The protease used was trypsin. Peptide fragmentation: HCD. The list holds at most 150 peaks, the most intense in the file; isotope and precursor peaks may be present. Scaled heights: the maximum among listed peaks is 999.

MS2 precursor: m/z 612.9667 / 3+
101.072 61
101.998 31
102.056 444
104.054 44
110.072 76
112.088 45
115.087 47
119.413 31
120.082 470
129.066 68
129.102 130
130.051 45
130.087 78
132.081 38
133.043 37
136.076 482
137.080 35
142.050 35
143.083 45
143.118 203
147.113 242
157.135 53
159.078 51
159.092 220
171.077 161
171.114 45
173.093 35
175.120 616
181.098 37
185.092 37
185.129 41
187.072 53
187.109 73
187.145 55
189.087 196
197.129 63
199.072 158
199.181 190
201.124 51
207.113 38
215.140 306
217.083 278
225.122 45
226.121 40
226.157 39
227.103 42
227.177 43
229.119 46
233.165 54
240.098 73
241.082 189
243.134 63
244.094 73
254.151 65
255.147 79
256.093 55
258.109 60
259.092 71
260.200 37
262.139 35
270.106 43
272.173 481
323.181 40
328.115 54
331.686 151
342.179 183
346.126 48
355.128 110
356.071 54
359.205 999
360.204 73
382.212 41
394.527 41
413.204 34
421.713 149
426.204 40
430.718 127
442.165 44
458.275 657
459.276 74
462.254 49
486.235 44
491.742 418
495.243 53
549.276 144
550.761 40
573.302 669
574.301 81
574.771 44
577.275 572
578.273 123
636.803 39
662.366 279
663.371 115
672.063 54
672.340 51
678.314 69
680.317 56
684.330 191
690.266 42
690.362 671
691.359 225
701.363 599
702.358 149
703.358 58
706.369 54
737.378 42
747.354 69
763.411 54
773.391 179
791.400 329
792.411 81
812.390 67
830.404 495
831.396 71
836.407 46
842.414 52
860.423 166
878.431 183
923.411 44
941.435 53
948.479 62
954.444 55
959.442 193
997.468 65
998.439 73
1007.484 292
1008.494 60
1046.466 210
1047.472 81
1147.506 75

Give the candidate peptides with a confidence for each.
  ERGSFITSEEQDVSPR - 0.99

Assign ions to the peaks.
imm Q (101.07), a1 (102.06), imm R-NH3 (112.09), imm F (120.08), TS-H2O internal (171.08), y1 (175.12), SP internal (185.09), VS internal (187.11), IT-CO internal (187.15), TS internal (189.09), IT-H2O internal (197.13), SE-H2O internal (199.07), IT internal (215.14), SE internal (217.08), EQ-H2O internal (240.10), EE-H2O internal (241.08), QD internal (244.09), y2-NH3 (255.15), EQ internal (258.11), EE internal (259.09), y2 (272.17), SEE-H2O internal (328.12), y3-NH3 (342.18), SEE internal (346.13), y3 (359.21), b8-H2O 2+ (430.72), y4 (458.28), y4 M+1 (459.28), b9-H2O 2+ (495.24), y5 (573.30), y5 M+1 (574.30), b5 (577.28), b5 M+1 (578.27), a6 (662.37), a6 M+1 (663.37), y6-NH3 (684.33), b6 (690.36), b6 M+1 (691.36), y6 (701.36), b7-H2O (773.39), y7-H2O (812.39), y7 (830.40), b8-H2O (860.42), y8-H2O (941.44), y8 (959.44), b9 (1007.48), b9 M+1 (1008.49)

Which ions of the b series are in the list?
b5, b6 and b9.

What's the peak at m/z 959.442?
Ion y8 is the peak at m/z 959.442: the last 8 residues (EEQDVSPR), charge 1+.